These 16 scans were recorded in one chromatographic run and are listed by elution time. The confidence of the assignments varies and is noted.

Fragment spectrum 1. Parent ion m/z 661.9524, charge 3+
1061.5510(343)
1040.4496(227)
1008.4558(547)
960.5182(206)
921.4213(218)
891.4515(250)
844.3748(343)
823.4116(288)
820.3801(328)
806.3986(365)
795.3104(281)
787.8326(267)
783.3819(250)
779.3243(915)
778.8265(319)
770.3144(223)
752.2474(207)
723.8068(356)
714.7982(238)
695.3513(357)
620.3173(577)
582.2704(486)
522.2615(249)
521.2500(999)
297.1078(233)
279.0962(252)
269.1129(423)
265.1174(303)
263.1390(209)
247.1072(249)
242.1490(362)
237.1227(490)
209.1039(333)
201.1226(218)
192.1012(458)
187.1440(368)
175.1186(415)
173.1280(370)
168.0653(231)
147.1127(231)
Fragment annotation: none made
First choice: no confident match

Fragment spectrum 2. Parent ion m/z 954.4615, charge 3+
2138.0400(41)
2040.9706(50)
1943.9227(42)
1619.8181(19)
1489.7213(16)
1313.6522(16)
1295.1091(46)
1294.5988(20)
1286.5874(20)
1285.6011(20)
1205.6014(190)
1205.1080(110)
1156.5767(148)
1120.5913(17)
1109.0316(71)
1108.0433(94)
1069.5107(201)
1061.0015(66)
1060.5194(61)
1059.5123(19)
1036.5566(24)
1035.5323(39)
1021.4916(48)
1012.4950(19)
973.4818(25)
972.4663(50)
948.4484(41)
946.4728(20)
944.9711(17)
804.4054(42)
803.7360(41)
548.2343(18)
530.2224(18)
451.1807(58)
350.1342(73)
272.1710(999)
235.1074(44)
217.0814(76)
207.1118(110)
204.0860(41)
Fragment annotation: y(2) = 272.1710, y(9) = 1120.5913, y(17)^2 = 1059.5123, y(18)^2 = 1108.0433, y(19)^2 = 1156.5767, b(2) = 235.1074, b(3) = 350.1342, b(4) = 451.1807, b(5) = 548.2343, b(22)^2 = 1294.5988, b(5)-H2O = 530.2224, b(22)-H2O^2 = 1285.6011, a(2) = 207.1118, int(DT) = 217.0814, b(22)^2 13C = 1295.1091
First choice: SFDTPPPPMEPDHKYYETIVKDPR as its M+2 isotope
Chance of being right: 0.90
Other contenders: none found

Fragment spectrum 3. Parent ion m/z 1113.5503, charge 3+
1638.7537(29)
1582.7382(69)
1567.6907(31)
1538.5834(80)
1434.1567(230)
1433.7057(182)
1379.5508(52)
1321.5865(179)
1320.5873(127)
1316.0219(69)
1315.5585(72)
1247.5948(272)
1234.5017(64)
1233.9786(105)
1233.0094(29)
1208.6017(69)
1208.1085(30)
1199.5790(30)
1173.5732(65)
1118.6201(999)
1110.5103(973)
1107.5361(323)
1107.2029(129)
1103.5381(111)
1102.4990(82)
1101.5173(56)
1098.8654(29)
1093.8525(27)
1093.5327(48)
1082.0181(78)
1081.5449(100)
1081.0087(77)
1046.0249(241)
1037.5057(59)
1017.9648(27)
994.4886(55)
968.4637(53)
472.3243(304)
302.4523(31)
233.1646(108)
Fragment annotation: y(4) = 472.3243, y(10) = 1118.6201, y(18)^2 = 1046.0249, y(19)^2 = 1103.5381, b(12) = 1247.5948, b(20)^2 = 1110.5103, y(18)-NH3^2 = 1037.5057, p-H2O^3 = 1107.2029, p-NH3^3 = 1107.5361
First choice: GVAEANKGYLEDRRPSSNC[Carbamidomethyl]DPYAVTDALIR as its M+1 isotope
Chance of being right: 0.60
Other contenders: none of these (0.40)

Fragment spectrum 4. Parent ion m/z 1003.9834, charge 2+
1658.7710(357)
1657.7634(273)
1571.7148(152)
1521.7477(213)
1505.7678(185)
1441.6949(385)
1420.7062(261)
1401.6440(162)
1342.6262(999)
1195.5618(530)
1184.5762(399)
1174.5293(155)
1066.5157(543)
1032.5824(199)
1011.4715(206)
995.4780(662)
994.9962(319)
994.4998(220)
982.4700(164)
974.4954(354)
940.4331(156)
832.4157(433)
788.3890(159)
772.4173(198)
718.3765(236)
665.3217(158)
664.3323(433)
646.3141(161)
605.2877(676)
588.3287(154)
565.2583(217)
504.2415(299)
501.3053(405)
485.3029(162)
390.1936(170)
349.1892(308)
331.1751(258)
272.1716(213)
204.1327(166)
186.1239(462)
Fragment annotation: y(3) = 390.1936, y(4) = 504.2415, y(5) = 605.2877, y(6) = 718.3765, y(7) = 832.4157, y(8) = 995.4780, y(9) = 1066.5157, y(10) = 1195.5618, y(11) = 1342.6262, y(12) = 1441.6949, y(14) = 1657.7634, b(2) = 186.1239, b(3) = 349.1892, b(5) = 565.2583, b(6) = 664.3323, b(8) = 940.4331, b(9) = 1011.4715, b(10) = 1174.5293, b(12) = 1401.6440, b(3)-H2O = 331.1751, b(6)-H2O = 646.3141, y(14) 13C = 1658.7710
First choice: GKYSEVFEAYNITNNEK as its M+1 isotope
Chance of being right: 0.99
Other contenders: none found

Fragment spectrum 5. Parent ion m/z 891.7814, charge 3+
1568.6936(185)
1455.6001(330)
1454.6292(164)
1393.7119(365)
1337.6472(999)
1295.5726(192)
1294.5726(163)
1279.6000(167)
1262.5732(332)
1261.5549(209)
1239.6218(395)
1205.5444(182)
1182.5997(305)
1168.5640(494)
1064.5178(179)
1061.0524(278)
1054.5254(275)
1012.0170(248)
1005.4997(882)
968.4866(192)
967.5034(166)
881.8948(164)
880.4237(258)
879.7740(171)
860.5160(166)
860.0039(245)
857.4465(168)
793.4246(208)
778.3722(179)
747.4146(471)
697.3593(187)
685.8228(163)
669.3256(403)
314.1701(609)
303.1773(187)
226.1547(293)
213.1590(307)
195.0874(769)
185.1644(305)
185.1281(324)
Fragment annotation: y(7) = 793.4246, y(9) = 1005.4997, y(10) = 1168.5640, y(12) = 1393.7119, y(12)^2 = 697.3593, y(19)^2 = 1061.0524, y(21)^2 = 1182.5997, y(22)^2 = 1239.6218, b(2) = 195.0874, b(10) = 1064.5178
First choice: GHNGWVTQIATNPKYPDMILSSSR as its M+1 isotope
Chance of being right: 0.90
Other contenders: none found

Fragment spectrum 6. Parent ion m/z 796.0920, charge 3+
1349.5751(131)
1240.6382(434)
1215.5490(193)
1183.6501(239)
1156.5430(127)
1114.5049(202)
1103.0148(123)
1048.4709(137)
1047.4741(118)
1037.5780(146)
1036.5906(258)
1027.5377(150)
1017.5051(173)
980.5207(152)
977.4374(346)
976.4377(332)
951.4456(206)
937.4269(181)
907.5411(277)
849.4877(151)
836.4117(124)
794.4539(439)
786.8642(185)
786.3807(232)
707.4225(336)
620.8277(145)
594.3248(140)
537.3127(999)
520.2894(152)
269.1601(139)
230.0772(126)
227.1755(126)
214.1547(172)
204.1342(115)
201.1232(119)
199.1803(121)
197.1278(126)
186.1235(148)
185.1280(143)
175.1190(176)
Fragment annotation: y(1) = 175.1190, y(5) = 537.3127, y(5)^2 = 269.1601, y(7) = 707.4225, y(8) = 794.4539, y(9) = 907.5411, y(10) = 1036.5906, y(11) = 1183.6501, b(9) = 1017.5051, y(5)-NH3 = 520.2894
First choice: AM[Oxidation]TKDNNLLGKFELSGIPPAPR as its M+1 isotope
Chance of being right: 0.90
Other contenders: none found

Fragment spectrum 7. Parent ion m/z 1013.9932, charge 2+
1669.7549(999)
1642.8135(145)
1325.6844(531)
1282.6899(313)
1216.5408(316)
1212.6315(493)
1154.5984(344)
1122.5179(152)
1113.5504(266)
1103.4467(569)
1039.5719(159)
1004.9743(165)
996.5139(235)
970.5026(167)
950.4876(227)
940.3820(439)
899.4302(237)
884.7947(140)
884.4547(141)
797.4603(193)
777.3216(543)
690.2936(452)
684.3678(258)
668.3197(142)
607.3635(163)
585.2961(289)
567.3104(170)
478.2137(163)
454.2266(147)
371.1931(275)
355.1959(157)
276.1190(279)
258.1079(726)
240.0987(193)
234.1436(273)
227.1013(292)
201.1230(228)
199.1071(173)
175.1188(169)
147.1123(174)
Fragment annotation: y(1) = 147.1123, y(2) = 234.1436, y(4) = 478.2137, y(6) = 690.2936, y(7) = 777.3216, y(8) = 940.3820, y(9) = 1103.4467, y(10) = 1216.5408, y(14) = 1669.7549, y(15)^2 = 899.4302, a(2) = 201.1230, p-NH3^2 = 1004.9743, int(KPE) = 355.1959, int(PENL) = 454.2266, int(PENLL) = 567.3104
First choice: DLKPENLLYYSPDEDSK as its M+1 isotope
Chance of being right: 0.99
Other contenders: none found

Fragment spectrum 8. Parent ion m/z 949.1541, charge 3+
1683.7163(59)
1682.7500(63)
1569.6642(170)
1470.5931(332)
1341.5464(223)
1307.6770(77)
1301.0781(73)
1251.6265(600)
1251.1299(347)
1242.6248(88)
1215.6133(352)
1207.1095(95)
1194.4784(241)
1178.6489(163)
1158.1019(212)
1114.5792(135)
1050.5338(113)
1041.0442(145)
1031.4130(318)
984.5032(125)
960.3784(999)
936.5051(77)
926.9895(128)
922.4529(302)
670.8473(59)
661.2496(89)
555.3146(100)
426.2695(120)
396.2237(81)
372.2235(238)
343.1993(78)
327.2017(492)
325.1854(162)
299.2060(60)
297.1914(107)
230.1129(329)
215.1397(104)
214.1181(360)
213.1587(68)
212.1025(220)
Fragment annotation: y(3) = 372.2235, y(8) = 922.4529, y(9) = 1050.5338, y(10) = 1178.6489, y(16)^2 = 926.9895, y(17)^2 = 984.5032, y(18)^2 = 1041.0442, y(19)^2 = 1114.5792, y(20)^2 = 1158.1019, y(21)^2 = 1215.6133, y(22)^2 = 1251.1299, y(23)^2 = 1307.6770, b(3) = 230.1129, b(4) = 343.1993, y(21)-NH3^2 = 1207.1095, y(22)-NH3^2 = 1242.6248, b(3)-H2O = 212.1025, b(4)-H2O = 325.1854, b(5)-H2O = 396.2237, int(TL) = 215.1397, y(22)^2 13C = 1251.6265
First choice: GATLADSFLDEGFLLDKKPGMHQPQK as its M+2 isotope
Chance of being right: 0.90
Other contenders: none found

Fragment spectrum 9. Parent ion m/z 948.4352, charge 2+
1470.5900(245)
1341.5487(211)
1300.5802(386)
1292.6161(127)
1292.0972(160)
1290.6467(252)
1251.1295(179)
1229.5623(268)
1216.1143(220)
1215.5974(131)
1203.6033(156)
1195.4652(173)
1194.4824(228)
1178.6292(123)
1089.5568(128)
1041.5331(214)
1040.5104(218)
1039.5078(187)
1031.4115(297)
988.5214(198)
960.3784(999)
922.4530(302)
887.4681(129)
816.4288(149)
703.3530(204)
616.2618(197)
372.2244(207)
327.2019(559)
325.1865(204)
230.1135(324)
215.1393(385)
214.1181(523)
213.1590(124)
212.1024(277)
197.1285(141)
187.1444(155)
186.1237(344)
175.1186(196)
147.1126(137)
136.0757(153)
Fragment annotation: y(1) = 147.1126, y(7) = 960.3784, y(8) = 1031.4115, y(9) = 1194.4824, y(10) = 1341.5487, y(11) = 1470.5900, b(2) = 214.1181, b(3) = 327.2019, a(2) = 186.1237, Imm-Y = 136.0757
First choice: NVLVEFYAPW[Oxidation]C[Carbamidomethyl]GHC[Carbamidomethyl]K
Chance of being right: 0.70
Other contenders: none of these (0.30)

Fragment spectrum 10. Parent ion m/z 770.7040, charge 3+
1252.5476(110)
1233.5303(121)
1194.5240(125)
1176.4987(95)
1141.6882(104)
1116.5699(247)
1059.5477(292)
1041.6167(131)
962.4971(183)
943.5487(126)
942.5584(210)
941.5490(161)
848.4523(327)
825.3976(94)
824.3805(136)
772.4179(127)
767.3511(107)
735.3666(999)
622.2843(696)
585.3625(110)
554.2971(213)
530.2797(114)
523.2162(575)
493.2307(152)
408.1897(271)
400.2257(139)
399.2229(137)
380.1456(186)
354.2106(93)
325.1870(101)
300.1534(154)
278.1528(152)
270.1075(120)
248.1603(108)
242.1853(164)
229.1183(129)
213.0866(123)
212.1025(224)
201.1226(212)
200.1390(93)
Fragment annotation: y(2) = 248.1603, y(3) = 408.1897, y(4) = 523.2162, y(5) = 622.2843, y(6) = 735.3666, y(7) = 848.4523, y(8) = 962.4971, y(9) = 1059.5477, y(9)^2 = 530.2797, y(10) = 1116.5699, b(2) = 242.1853, b(5) = 767.3511, b(6) = 824.3805, b(10) = 1194.5240, b(10)-H2O = 1176.4987, b(11)-H2O = 1233.5303, int(PN) = 212.1025, int(PD) = 213.0866, int(GPD) = 270.1075, int(PNI) = 325.1870
First choice: KIW[Dioxidation]C[Carbamidomethyl]FGPDGTGPNILVDC[Carbamidomethyl]TK
Chance of being right: 0.85
Other contenders: none of these (0.15)

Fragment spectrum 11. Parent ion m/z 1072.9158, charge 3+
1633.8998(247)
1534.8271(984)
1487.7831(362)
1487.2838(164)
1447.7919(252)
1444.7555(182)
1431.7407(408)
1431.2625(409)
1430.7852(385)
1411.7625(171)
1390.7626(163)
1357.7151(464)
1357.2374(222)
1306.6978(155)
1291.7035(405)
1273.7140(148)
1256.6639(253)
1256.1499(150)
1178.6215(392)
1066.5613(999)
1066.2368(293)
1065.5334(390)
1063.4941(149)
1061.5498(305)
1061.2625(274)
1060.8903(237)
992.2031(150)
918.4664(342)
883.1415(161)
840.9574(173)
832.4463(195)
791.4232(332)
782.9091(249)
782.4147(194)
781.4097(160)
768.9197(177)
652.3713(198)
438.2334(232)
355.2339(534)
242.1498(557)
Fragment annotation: y(3) = 438.2334, y(5) = 652.3713, y(6) = 781.4097, y(7) = 918.4664, y(8) = 1065.5334, y(9) = 1178.6215, y(10) = 1291.7035, y(11) = 1390.7626, y(12) = 1447.7919, y(13) = 1534.8271, y(14) = 1633.8998, y(23)^2 = 1306.6978, y(26)^2 = 1487.2838, b(2) = 242.1498, b(3) = 355.2339, b(9) = 1061.5498, b(11) = 1273.7140, b(14)^2 = 791.4232, b(15)^2 = 840.9574, b(14)-H2O^2 = 782.4147, b(14)-NH3^2 = 782.9091, b(15)-NH3^2 = 832.4463, p-H2O^3 = 1066.2368, p-NH3^3 = 1066.5613, y(26)^2 13C = 1487.7831
First choice: QLLFTTNKDVIGNHVSGVILFHETLYQK as its M+2 isotope
Chance of being right: 0.98
Other contenders: none found

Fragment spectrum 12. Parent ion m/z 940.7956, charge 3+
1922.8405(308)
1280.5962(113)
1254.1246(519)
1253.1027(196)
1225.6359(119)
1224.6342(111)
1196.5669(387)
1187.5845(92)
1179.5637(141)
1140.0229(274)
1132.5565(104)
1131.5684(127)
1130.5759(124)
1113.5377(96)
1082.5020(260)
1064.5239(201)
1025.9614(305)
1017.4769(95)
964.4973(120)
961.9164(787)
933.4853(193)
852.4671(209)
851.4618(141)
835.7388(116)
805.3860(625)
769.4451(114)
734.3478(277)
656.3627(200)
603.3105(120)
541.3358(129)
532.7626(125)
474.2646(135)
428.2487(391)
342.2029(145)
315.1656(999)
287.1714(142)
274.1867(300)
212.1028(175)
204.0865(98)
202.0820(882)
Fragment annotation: y(2) = 274.1867, y(4) = 474.2646, y(5) = 603.3105, y(6) = 734.3478, y(7) = 805.3860, y(8) = 933.4853, y(9) = 1064.5239, y(9)^2 = 532.7626, y(10) = 1179.5637, y(11) = 1280.5962, y(16) = 1922.8405, y(16)^2 = 961.9164, y(17)^2 = 1025.9614, y(18)^2 = 1082.5020, y(19)^2 = 1140.0229, y(20)^2 = 1196.5669, y(21)^2 = 1253.1027, y(21)^3 = 835.7388, b(2) = 202.0820, b(3) = 315.1656, b(4) = 428.2487, b(5) = 541.3358, b(6) = 656.3627, b(7) = 769.4451, a(3) = 287.1714, int(ILD) = 342.2029
First choice: SNIILDIKPWDDETDMKAMEAEVR as its M+1 isotope
Chance of being right: 0.99
Other contenders: none found

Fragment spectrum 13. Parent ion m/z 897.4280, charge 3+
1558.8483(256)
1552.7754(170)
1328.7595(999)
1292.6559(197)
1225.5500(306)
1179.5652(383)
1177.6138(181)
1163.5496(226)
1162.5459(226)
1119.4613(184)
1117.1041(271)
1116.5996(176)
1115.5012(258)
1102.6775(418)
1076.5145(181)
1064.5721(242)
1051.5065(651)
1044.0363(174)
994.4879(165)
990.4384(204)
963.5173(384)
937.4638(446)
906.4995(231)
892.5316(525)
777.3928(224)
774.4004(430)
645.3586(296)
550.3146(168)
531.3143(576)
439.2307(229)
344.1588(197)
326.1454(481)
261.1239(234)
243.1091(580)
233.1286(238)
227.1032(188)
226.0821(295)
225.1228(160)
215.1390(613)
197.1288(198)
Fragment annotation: none made
First choice: unassigned

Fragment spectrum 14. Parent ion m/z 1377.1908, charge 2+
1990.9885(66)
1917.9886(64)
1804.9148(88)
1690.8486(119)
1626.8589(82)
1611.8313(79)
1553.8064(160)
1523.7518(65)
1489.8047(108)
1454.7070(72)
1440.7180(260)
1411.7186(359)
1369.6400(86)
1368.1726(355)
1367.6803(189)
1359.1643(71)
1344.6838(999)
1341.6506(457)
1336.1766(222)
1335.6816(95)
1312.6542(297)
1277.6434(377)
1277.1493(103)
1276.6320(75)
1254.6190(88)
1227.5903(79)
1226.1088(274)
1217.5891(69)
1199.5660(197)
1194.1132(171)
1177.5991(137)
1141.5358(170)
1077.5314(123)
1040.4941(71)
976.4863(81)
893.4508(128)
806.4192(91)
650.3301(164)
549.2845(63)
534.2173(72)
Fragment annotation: y(4) = 549.2845, y(5) = 650.3301, y(7) = 806.4192, y(8) = 893.4508, y(9) = 1040.4941, y(10) = 1141.5358, y(11) = 1254.6190, y(12) = 1341.6506, y(13) = 1440.7180, y(14) = 1553.8064, y(15) = 1690.8486, y(16) = 1804.9148, y(17) = 1917.9886, y(22)^2 = 1226.1088, y(23)^2 = 1276.6320, b(11) = 1199.5660, b(12) = 1312.6542, b(13) = 1411.7186, b(15) = 1611.8313, y(9)-CH4SO = 976.4863, y(10)-CH4SO = 1077.5314, y(14)-CH4SO = 1489.8047, y(15)-CH4SO = 1626.8589, y(22)-CH4SO^2 = 1194.1132, y(22)-NH3^2 = 1217.5891, p-CH4SO^2 = 1344.6838, p-H2O^2 = 1367.6803, p-NH3^2 = 1368.1726, int(PTYGD) = 534.2173
First choice: LSTPTYGDLNHLVSLTM[Oxidation]SGVTTC[Carbamidomethyl]LR as its M+1 isotope
Chance of being right: 0.99
Other contenders: none found

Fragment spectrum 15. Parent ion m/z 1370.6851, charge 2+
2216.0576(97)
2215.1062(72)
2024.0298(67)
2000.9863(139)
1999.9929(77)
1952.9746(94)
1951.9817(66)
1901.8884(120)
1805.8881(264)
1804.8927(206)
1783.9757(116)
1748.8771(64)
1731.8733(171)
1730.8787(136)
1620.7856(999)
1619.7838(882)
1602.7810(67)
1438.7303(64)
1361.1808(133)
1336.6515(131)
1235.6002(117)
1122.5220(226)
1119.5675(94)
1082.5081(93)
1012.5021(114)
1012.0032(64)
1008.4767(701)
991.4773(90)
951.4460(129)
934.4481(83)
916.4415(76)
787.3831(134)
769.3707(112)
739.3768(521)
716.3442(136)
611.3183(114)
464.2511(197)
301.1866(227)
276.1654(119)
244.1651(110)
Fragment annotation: y(2) = 244.1651, y(3) = 301.1866, y(4) = 464.2511, y(5) = 611.3183, y(7) = 739.3768, y(10) = 1008.4767, y(11) = 1122.5220, y(12) = 1235.6002, y(13) = 1336.6515, y(15) = 1619.7838, y(17) = 1804.8927, y(18) = 1951.9817, y(19)^2 = 1012.0032, b(7) = 716.3442, b(8) = 787.3831, b(9) = 934.4481, b(10) = 991.4773, b(11) = 1119.5675, b(16) = 1730.8787, b(19) = 1999.9929, b(8)-H2O = 769.3707, b(9)-H2O = 916.4415, y(19)^2 13C = 1012.5021, y(15) 13C = 1620.7856, b(16) 13C = 1731.8733, y(17) 13C = 1805.8881, y(18) 13C = 1952.9746, b(19) 13C = 2000.9863
First choice: ALSESLDAFGKPWTLNPGDGAFYGPK as its M+2 isotope
Chance of being right: 0.99
Other contenders: none found

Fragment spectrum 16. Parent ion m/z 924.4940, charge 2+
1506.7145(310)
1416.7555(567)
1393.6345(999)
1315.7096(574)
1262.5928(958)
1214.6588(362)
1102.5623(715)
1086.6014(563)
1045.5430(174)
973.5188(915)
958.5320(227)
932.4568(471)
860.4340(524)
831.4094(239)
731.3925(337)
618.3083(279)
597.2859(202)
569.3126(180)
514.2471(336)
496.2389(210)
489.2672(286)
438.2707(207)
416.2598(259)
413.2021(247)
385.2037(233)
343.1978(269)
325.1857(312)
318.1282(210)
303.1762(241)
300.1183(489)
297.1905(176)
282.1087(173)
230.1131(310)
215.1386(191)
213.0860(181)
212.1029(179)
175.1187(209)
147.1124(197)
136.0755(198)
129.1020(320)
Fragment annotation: y(1) = 147.1124, y(4) = 489.2672, y(5) = 618.3083, y(6) = 731.3925, y(7) = 860.4340, y(8) = 973.5188, y(9) = 1086.6014, y(10) = 1214.6588, y(11) = 1315.7096, y(12) = 1416.7555, b(3) = 318.1282, y(1)-H2O = 129.1020, b(2)-H2O = 213.0860, b(3)-H2O = 300.1183, b(4)-H2O = 413.2021, b(5)-H2O = 514.2471, int(TQ-H2O) = 212.1029, int(LT) = 215.1386, int(TQ) = 230.1131, int(TQI-H2O) = 325.1857, int(TQI) = 343.1978
First choice: ETSLTTQILELENEVK as its M+1 isotope
Chance of being right: 0.99
Other contenders: none found

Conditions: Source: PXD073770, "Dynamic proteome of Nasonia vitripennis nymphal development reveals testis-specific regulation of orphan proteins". Organism: Nasonia vitripennis. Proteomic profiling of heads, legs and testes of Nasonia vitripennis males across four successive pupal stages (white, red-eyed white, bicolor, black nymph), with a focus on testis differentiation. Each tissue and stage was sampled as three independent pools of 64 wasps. The protease here was trypsin. The spectra were recorded on Q Exactive HF.